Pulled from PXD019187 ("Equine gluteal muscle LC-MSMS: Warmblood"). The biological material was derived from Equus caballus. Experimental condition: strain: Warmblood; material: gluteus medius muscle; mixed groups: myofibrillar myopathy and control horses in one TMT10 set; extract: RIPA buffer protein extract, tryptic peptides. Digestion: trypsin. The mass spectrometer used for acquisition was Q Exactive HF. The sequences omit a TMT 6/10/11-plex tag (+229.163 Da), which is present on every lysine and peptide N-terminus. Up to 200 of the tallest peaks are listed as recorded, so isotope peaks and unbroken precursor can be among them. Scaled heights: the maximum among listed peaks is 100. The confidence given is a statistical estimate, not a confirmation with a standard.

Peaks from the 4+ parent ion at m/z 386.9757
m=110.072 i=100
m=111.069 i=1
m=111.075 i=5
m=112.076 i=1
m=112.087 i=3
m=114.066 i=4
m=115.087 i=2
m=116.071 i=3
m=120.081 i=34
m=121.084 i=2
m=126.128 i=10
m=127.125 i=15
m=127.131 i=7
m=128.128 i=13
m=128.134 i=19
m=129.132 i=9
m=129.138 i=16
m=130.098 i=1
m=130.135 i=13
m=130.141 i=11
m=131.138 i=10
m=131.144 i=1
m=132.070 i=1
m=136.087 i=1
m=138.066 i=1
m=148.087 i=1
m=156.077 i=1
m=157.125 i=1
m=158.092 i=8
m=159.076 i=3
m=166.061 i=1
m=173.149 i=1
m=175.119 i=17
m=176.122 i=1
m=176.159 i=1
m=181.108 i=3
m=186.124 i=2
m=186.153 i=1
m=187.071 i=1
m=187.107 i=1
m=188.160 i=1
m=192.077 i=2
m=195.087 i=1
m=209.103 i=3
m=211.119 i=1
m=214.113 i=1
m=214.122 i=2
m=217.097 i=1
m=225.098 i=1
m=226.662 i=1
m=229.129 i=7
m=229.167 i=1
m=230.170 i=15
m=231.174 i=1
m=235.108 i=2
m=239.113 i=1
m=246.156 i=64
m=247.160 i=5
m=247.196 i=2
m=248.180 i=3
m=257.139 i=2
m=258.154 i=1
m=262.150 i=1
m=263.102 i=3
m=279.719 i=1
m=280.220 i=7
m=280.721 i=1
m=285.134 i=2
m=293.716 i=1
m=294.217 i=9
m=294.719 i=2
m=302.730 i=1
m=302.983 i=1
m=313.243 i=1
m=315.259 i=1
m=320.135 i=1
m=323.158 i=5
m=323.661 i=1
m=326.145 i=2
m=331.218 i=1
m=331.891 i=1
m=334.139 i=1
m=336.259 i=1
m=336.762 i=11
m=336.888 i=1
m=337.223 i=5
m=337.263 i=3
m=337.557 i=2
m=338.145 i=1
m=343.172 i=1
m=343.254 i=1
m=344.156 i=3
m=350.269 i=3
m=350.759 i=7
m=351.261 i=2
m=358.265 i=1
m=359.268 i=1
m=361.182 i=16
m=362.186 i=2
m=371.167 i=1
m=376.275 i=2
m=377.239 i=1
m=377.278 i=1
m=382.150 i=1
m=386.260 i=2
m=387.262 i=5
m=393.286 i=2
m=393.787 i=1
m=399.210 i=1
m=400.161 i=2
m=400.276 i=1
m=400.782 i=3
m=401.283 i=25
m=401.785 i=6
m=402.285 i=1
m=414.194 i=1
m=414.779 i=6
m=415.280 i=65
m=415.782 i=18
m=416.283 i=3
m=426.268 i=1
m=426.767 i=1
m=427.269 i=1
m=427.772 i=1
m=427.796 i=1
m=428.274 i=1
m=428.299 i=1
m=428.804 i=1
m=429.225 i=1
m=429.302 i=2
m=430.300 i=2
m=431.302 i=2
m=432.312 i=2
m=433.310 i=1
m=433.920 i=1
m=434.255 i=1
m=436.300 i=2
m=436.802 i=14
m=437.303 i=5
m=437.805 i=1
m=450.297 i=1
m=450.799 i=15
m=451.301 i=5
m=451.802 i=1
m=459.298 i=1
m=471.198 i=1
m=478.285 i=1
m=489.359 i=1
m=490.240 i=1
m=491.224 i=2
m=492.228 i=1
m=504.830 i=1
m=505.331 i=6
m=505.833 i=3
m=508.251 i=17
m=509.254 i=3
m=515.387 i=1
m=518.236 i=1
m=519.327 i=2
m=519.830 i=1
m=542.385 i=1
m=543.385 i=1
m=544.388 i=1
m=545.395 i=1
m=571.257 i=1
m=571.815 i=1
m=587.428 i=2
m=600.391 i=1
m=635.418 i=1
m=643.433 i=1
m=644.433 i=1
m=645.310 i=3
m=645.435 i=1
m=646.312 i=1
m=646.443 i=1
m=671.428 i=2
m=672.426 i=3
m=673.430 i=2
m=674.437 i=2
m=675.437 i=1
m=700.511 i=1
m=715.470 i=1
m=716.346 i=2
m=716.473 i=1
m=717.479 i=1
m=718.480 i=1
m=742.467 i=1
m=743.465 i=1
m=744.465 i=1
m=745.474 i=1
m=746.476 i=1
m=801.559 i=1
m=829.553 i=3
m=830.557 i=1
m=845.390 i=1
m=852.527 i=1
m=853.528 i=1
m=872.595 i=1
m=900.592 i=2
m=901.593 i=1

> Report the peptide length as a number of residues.
The peptide has 9 residues.

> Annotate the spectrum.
[(110.072, "Imm-H"), (415.280, "b3++"), (246.156, "y2"), (120.081, "Imm-F"), (128.134, "tag reporter"), (415.782, "b3++ isotope"), (508.251, "y4"), (175.119, "y1"), (129.138, "tag reporter"), (361.182, "y3"), (127.125, "tag reporter"), (450.799, "b4++"), (230.170, "tag ion"), (130.135, "tag reporter"), (128.128, "tag reporter"), (130.141, "tag reporter"), (126.128, "tag reporter"), (131.138, "tag reporter"), (129.132, "tag reporter"), (294.217, "b1++"), (158.092, "y1-NH3"), (127.131, "tag reporter"), (229.129, "y2-NH3"), (350.759, "b2++"), (111.075, "Imm-H isotope"), (323.158, "y5++"), (247.160, "y2 isotope"), (451.301, "b4++ isotope"), (263.102, "int(FD)"), (509.254, "y4 isotope"), (416.283, "b3++ 2nd isotope"), (645.310, "y5"), (829.553, "b3"), (112.087, "Imm-R-NH3"), (181.108, "int(AH-CO)"), (344.156, "y3-NH3"), (159.076, "int(DA-CO)"), (209.103, "int(AH)"), (294.719, "b1++ isotope"), (351.261, "b2++ isotope"), (121.084, "Imm-F isotope"), (362.186, "y3 isotope"), (900.592, "b4"), (235.108, "int(FD-CO)"), (491.224, "y4-NH3"), (587.428, "b1"), (285.134, "int(HF)"), (400.161, "int(HFD)"), (257.139, "int(HF-CO)"), (519.327, "b5++"), (716.346, "y6"), (845.390, "y7"), (187.071, "int(DA)"), (433.920, "b7+++"), (231.174, "tag ion isotope"), (519.830, "b5++ isotope"), (451.802, "b4++ 2nd isotope"), (646.312, "y5 isotope"), (872.595, "a4"), (334.139, "int(FDA)"), (830.557, "b3 isotope"), (323.661, "y5++ isotope"), (471.198, "int(AHFD)"), (343.172, "y3-H2O"), (901.593, "b4 isotope"), (414.194, "y7-H2O++"), (700.511, "b2"), (320.135, "int(EAH-H2O)"), (492.228, "y4-NH3 isotope"), (176.122, "y1 isotope"), (490.240, "y4-H2O"), (434.255, "b7+++ isotope"), (131.144, "tag reporter"), (801.559, "a3"), (338.145, "int(EAH)")]

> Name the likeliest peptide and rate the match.
KIEAHFDAR
Confidence in the match: very strong, 99%

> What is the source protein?
Titin (TTN, A0A5F5PKC5), residues 224 to 232.

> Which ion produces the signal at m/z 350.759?
Ion: b2++. m/z: 350.759. Corresponds to the first 2 residues (KI), charge 2+.